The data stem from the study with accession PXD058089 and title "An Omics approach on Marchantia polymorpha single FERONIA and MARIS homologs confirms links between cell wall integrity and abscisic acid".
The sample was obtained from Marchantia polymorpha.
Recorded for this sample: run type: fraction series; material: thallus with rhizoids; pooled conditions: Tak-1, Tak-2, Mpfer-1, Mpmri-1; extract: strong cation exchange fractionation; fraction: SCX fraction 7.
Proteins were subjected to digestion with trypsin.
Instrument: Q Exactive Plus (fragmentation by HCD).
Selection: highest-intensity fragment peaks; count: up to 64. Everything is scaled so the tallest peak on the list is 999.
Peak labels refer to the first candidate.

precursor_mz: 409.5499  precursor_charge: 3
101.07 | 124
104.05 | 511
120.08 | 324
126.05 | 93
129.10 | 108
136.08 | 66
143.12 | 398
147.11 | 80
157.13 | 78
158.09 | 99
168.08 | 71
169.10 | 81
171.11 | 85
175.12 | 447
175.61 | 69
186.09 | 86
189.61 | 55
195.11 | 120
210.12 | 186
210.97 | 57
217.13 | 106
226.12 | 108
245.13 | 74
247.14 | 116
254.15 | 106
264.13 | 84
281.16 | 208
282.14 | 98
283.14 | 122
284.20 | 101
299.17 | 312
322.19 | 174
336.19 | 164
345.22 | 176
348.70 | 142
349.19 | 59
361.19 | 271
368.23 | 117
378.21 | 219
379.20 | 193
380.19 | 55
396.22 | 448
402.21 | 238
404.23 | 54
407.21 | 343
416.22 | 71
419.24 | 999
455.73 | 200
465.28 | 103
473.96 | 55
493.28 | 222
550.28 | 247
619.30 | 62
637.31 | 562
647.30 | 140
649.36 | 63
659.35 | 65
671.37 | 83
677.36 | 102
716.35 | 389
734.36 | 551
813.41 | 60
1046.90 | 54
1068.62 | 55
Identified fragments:
101.07,a1
104.05,immonium M
120.08,immonium F
143.12,int. GI-CO
158.09,a2
168.08,b2-H2O
171.11,int. GI
175.12,y1
186.09,b2
195.11,int. PP
210.12,y3²⁺
217.13,int. PF-CO
245.13,int. PF
281.16,b3-H2O
282.14,b3-NH3
299.17,b3
322.19,y2
368.23,a4
378.21,b4-H2O
379.20,b4-NH3
396.22,b4
402.21,y3-NH3
407.21,y7-H2O²⁺
416.22,y7²⁺
419.24,y3
455.73,y8-H2O²⁺
465.28,a5
493.28,b5
550.28,y4
619.30,y5-H2O
637.31,y5
649.36,a7
659.35,b7-H2O
677.36,b7
716.35,y6-H2O
734.36,y6
813.41,y7-H2O
Candidate: QGIPPPSMPFR
Confidence: 0.99
Formula: C56H87N15O14S
Precursor error: +0.1 ppm
Bonds covered: 9 of 10
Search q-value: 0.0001
From protein: Ricin B lectin domain-containing protein (AXG93_4079s1000, A0A176VUP4)
Position in protein: 237-247
Species: Marchantia polymorpha
Measured neutral mass: 1225.628 Da
Stretches of unproven order: Q1-G2